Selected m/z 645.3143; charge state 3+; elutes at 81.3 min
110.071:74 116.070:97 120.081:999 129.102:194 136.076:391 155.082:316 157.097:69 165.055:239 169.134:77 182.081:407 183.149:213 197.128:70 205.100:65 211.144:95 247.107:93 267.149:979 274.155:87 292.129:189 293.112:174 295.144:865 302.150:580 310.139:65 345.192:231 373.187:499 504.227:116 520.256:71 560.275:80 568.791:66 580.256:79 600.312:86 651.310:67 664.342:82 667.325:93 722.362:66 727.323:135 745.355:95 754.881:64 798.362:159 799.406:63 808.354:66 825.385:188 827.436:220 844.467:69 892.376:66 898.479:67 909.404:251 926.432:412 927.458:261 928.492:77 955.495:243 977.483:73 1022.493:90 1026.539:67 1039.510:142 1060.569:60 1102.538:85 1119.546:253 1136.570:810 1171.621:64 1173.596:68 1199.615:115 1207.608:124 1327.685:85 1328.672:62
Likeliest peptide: FFMPGFAPLTSRGSQQY
Confidence: 99%
Molecular formula: C90H128N22O24S | Mass error: +0.9 ppm | Intensity explained: 71% | Backbone bonds with an ion: 10 of 16 | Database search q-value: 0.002
Fragment annotation: 120.081 (immonium F); 136.076 (immonium Y); 155.082 (internal PG); 182.081 (y1+); 183.149 (internal PL-CO); 211.144 (internal PL); 267.149 (a2+); 292.129 (y2-H2O+); 293.112 (y2-NH3+); 295.144 (b2+); 302.150 (internal PGF); 310.139 (y2+); 373.187 (internal PGFA); 520.256 (y9++); 560.275 (y10-NH3++); 568.791 (y10++); 580.256 (b5+); 727.323 (b6+); 754.881 (y14++); 798.362 (b7+); 808.354 (y7-NH3+); 825.385 (y7+); 909.404 (y8-NH3+); 926.432 (y8+); 1022.493 (y9-NH3+); 1039.510 (y9+); 1119.546 (y10-NH3+); 1136.570 (y10+); 1207.608 (y11+)

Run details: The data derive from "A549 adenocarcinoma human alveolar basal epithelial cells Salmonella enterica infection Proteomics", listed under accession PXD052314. The study covers Escherichia coli and Homo sapiens. Experimental condition: strain: A549; material: cells. These peptides were analyzed without prior protease digestion. Acquisition details: instrument Orbitrap Exploris 480, fragmentation HCD.